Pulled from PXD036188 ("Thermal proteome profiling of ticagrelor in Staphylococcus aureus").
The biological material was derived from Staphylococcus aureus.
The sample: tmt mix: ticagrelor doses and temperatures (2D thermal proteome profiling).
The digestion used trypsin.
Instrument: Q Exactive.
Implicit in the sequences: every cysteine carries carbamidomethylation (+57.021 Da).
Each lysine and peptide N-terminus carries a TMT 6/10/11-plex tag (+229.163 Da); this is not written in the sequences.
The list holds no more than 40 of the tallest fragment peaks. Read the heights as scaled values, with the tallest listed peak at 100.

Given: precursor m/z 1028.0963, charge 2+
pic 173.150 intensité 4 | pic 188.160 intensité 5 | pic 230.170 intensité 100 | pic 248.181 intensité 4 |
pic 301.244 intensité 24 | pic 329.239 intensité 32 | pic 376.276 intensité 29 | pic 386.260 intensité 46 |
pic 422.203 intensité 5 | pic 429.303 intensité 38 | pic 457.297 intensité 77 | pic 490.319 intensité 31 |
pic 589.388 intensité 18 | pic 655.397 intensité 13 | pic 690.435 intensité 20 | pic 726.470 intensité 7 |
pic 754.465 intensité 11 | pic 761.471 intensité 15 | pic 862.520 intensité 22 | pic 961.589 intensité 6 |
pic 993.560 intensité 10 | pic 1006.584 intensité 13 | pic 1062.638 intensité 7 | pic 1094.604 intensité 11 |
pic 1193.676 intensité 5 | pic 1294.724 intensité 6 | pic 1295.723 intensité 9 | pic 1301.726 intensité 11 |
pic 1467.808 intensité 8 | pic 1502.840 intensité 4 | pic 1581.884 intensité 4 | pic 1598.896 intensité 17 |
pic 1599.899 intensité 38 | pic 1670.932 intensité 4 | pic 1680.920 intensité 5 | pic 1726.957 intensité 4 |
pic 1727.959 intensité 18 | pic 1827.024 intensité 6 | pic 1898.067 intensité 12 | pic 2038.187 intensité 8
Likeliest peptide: VGAPTVE(-h2o)GATVTATVNK - 85%
PTMs: dehydration on E7; Chemical formula: C85[13C]8H157N21[15N]2O28; Monoisotopic mass: 2054.1777 Da; Share of listed intensity explained: 80%; Cleavages seen: 13 of 16; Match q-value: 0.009; From protein: Large ribosomal subunit protein bL21 (rplU, Q93EP0); Species: Staphylococcus aureus; Neutral mass: 2054.178 Da; Stretches of unproven order: P4-T5, E7-A9
Assignments:
pic 173.150 intensité 4 [?] | pic 188.160 intensité 5 [?] | pic 230.170 intensité 100 [tag ion] | pic 248.181 intensité 4 [?] |
pic 301.244 intensité 24 [a1] | pic 329.239 intensité 32 [b1] | pic 376.276 intensité 29 [y1] | pic 386.260 intensité 46 [b2] |
pic 422.203 intensité 5 [?] | pic 429.303 intensité 38 [a3] | pic 457.297 intensité 77 [b3] | pic 490.319 intensité 31 [y2] |
pic 589.388 intensité 18 [y3] | pic 655.397 intensité 13 [b5] | pic 690.435 intensité 20 [y4] | pic 726.470 intensité 7 [a6] |
pic 754.465 intensité 11 [b6] | pic 761.471 intensité 15 [y5] | pic 862.520 intensité 22 [y6] | pic 961.589 intensité 6 [y7] |
pic 993.560 intensité 10 [b9] | pic 1006.584 intensité 13 [?] | pic 1062.638 intensité 7 [y8] | pic 1094.604 intensité 11 [b10] |
pic 1193.676 intensité 5 [b11] | pic 1294.724 intensité 6 [b12] | pic 1295.723 intensité 9 [b12 iso1] | pic 1301.726 intensité 11 [y11] |
pic 1467.808 intensité 8 [?] | pic 1502.840 intensité 4 [?] | pic 1581.884 intensité 4 [?] | pic 1598.896 intensité 17 [y14] |
pic 1599.899 intensité 38 [?] | pic 1670.932 intensité 4 [?] | pic 1680.920 intensité 5 [?] | pic 1726.957 intensité 4 [y16] |
pic 1727.959 intensité 18 [?] | pic 1827.024 intensité 6 [?] | pic 1898.067 intensité 12 [?] | pic 2038.187 intensité 8 [?]